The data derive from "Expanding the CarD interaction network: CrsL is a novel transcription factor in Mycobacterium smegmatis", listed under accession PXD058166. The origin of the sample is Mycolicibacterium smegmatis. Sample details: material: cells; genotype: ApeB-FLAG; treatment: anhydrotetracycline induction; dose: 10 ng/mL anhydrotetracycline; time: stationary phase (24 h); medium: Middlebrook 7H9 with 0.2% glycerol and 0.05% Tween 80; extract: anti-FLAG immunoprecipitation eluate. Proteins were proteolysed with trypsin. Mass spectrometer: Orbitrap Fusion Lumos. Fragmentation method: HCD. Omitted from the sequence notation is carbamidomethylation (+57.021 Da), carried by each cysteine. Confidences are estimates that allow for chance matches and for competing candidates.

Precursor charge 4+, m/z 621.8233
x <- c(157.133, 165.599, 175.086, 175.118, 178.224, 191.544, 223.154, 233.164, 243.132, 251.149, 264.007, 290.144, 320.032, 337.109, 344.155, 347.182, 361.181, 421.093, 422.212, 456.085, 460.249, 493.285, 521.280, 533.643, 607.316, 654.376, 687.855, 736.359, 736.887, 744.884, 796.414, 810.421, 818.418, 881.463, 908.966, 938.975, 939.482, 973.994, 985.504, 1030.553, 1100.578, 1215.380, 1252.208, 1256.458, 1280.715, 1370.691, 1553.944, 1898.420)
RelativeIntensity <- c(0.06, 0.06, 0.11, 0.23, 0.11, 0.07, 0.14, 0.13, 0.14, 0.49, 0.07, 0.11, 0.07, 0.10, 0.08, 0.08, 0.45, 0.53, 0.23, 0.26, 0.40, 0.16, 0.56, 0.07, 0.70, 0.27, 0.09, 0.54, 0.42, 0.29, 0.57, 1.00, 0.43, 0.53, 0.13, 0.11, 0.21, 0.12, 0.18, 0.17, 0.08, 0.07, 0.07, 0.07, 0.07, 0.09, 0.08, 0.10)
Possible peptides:
- HLNGVW[Oxidation]GLGERPGVFIEFVADR | 90%
Mods: oxidation on W6; Chemical formula: C114H170N32O31; Calculated mass: 2483.2710 Da; Intensity explained: 58%; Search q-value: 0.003; Protein: Probable M18 family aminopeptidase 2 (apeB, I7FLC6); Location: 168-189; Protein's organism: Mycolicibacterium smegmatis; Order not shown by the fragments: H1-L2, N3-G4, G7-L8, G9-V14
Matched peaks: 175.118 y1; 223.154 a2; 243.132 int. IE; 251.149 b2; 290.144 y2; 344.155 y3-NH3; 347.182 b3-H2O; 361.181 y3; 422.212 b4; 460.249 y4; 493.285 a5; 521.280 b5; 607.316 y5; 736.359 y6; 744.884 b14^2; 796.414 y14^2; 818.418 b15^2; 881.463 y16^2; 939.482 b17^2; 973.994 y17-NH3^2